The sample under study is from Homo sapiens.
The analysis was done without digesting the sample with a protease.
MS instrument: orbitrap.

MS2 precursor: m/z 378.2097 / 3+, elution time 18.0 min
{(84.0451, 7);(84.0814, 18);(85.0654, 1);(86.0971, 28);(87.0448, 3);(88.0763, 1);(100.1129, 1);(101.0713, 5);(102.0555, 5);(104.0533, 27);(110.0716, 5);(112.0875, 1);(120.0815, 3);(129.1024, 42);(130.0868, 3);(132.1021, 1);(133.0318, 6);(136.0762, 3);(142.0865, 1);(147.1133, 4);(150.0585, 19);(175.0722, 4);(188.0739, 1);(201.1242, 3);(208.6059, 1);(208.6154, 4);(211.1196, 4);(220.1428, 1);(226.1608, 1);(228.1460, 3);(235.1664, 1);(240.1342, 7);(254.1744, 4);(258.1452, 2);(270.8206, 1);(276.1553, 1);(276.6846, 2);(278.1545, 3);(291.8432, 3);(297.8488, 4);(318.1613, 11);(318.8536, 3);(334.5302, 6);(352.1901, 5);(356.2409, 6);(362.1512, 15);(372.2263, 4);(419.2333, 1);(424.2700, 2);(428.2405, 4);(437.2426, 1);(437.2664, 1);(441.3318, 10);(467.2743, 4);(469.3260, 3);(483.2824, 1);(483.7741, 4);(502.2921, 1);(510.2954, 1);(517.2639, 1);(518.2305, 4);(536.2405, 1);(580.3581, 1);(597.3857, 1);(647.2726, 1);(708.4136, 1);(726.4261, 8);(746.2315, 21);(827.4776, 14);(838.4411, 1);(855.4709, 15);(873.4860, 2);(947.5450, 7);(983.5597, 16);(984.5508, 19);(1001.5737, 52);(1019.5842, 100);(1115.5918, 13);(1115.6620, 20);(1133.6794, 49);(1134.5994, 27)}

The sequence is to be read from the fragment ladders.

The 3+ precursor at m/z 378.2097 corresponds to a neutral mass of 1131.607 Da.

y fragments, read from the C-terminus, starting with one water and one proton (19.018):
y1 150.0585: +131.0407 = M
y2 278.1545: +128.0960 = K
y4 536.2405: +258.0860 = perhaps E + E
Final y -> MH+: 596.37 = a gap, left open

b series (read from the N-terminus; start 1.007, a proton):
b2 228.1460: +227.1387 = maybe A + R, or L/I + N, or Q + V; order not shown
b3 356.2409: +128.0949 = K
b4 469.3260: +113.0851 = L/I
b5 597.3857: +128.0597 = Q
b6 726.4261: +129.0404 = E
b7 855.4709: +129.0448 = E
b8 983.5597: +128.0888 = K
Spacing between the final b ion and MH+ minus water: 131.04 = M

From these steps alone: <gap 227.1387>KLQEEKM. Leu and Ile weigh the same, so both are written L.

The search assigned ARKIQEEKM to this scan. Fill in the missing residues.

- AR: calculated 227.138, observed 227.1387
Total: 1131.607 Da calculated, 1131.607 Da from the precursor.

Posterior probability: 99%
Labelled peaks: 84.0451 is immonium E-H2O; 84.0814 is immonium K-NH3; 86.0971 is immonium L/I; 101.0713 is immonium Q; 102.0555 is immonium E; 104.0533 is immonium M; 112.0875 is immonium R-NH3; 150.0585 is y1; 211.1196 is b2-NH3; 226.1608 is b4-H2O²⁺; 228.1460 is b2; 235.1664 is b4²⁺; 278.1545 is y2; 356.2409 is b3; 419.2333 is b7-H2O²⁺; 428.2405 is b7²⁺; 441.3318 is a4; 469.3260 is b4; 483.2824 is b8-H2O²⁺; 483.7741 is b8-NH3²⁺; 518.2305 is y4-H2O; 536.2405 is y4; 580.3581 is b5-NH3; 597.3857 is b5; 647.2726 is y5-NH3; 708.4136 is b6-H2O; 726.4261 is b6; 827.4776 is a7; 838.4411 is b7-NH3; 855.4709 is b7; 983.5597 is b8